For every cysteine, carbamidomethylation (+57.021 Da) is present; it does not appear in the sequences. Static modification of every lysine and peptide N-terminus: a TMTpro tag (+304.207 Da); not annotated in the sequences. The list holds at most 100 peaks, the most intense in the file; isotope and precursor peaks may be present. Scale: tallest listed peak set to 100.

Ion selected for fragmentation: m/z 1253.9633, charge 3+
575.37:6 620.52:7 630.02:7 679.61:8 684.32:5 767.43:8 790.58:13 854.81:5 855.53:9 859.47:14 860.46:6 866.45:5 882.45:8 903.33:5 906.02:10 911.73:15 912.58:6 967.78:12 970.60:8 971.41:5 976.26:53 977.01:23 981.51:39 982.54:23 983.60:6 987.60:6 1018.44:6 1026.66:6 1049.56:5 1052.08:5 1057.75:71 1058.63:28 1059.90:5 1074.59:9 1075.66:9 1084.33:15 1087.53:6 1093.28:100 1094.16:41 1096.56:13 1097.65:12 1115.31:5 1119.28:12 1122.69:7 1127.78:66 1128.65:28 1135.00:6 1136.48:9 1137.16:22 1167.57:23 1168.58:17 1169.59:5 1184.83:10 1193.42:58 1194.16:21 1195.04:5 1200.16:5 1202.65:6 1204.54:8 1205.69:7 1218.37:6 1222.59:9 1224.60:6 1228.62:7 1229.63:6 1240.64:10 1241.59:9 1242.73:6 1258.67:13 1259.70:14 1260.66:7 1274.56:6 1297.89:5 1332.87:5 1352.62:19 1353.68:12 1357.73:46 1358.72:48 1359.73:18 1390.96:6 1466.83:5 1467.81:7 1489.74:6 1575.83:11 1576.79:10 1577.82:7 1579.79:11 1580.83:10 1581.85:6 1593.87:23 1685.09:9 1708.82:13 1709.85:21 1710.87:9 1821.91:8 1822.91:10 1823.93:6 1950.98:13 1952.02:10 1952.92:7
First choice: SDIFDVDAGQNLELEYASMVPSSQGNLSILSR 0.99
Mass error: +1.2 ppm
Intensity explained: 59%
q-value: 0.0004
From protein: Intermembrane lipid transfer protein VPS13C (VPS13C, Q709C8)
Position in protein: 2451-2482
Taxon: Homo sapiens
Explained peaks:
  1093.28 b17 2+
  1057.75 b16 2+
  1127.78 b18-H2O 2+
  1193.42 b19-H2O 2+
  976.26 b15 2+
  1358.72 y13 iso1
  1357.73 y13
  981.51 b6
  1167.57 b8
  982.54 b6 iso1
  1352.62 b10
  1168.58 b8 iso1
  1259.70 y23-H2O 2+
  859.47 y8
  1708.82 b13
  1096.56 b7
  790.58 b12 2+
  1950.98 b15
  1258.67 y12
  1353.68 b10 iso1
  1575.83 y15
  1579.79 b12
  1580.83 b12 iso1
  1952.02 b15 iso1
  1822.91 b14 iso1
  1576.79 y15 iso1
  1240.64 y12-H2O
  1074.59 y10
  1685.09 y31 2+
  1136.48 b18 2+
  1821.91 b14
  1204.54 y22 2+
  882.45 b5
  767.43 b4
  630.02 y12 2+
  1224.60 b9
  575.37 y5
  987.60 y9
  860.46 y8 iso1
  1026.66 y19 2+
  1466.83 b11
  1332.87 y25 2+

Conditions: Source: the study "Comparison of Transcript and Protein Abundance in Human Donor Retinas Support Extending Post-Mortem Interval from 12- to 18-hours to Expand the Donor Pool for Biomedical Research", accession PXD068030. Sample from Homo sapiens. Sample conditions: material: retina (macular punch inferior to fovea); mixed in multiplex: post-mortem interval 12 h and 18 h, 7 donors; fraction: high pH fraction 26% acetonitrile. Proteins were proteolysed with trypsin. The mass spectrometer used was Orbitrap Eclipse, with CID as the fragmentation method. MS2 resolution: low (0.5 m/z tolerance).